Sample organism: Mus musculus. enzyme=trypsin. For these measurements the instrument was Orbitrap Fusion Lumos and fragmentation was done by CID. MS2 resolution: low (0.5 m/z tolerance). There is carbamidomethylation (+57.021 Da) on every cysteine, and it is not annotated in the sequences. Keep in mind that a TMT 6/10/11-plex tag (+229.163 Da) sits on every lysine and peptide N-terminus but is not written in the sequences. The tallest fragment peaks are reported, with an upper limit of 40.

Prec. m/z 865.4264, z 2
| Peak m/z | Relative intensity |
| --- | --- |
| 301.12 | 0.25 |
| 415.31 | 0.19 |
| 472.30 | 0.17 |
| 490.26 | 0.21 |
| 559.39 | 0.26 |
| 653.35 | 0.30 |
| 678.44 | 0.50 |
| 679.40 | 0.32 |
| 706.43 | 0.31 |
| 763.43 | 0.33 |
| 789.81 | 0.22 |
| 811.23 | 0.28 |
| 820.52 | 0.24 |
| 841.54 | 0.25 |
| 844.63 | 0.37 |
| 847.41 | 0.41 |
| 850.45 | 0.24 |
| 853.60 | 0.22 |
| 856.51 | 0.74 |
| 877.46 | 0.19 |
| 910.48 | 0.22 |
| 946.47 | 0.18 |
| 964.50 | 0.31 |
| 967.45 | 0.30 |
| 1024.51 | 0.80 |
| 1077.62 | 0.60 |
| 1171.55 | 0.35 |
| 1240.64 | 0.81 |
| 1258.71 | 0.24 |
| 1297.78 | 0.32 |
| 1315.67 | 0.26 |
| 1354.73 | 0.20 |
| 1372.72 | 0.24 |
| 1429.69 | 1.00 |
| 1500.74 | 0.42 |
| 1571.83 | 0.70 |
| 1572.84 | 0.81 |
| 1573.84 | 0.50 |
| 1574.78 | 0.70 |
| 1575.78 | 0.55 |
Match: AGGGSFGGGSLYGGGGSR
Assignment confidence: very high, 99%
Runners-up: nothing close
Modified residues: only the fixed ones | Formula: C70[13C]4H113N22[15N]O25 | Share of listed intensity explained: 63% | Bonds covered: 14 of 17 | From protein: Keratin, type I cytoskeletal 15 (Krt15, Q61414)
Fragment ions: b1 or y3-H2O = 301.12; b3 = 415.31; b4 = 472.30; y6 = 490.26; b5 = 559.39; y7 = 653.35; a6 = 678.44; b6 = 706.43; b7 = 763.43; b8 = 820.52; y9 = 853.60; parent-H2O 2+ = 856.51; b9 = 877.46; y10 = 910.48; b10-H2O = 946.47; b10 = 964.50; y11 = 967.45; y12 = 1024.51; b11 = 1077.62; y13 = 1171.55; b12 = 1240.64; y14 = 1258.71; b13 = 1297.78; y15 = 1315.67; b14 = 1354.73; y16 = 1372.72; y17 = 1429.69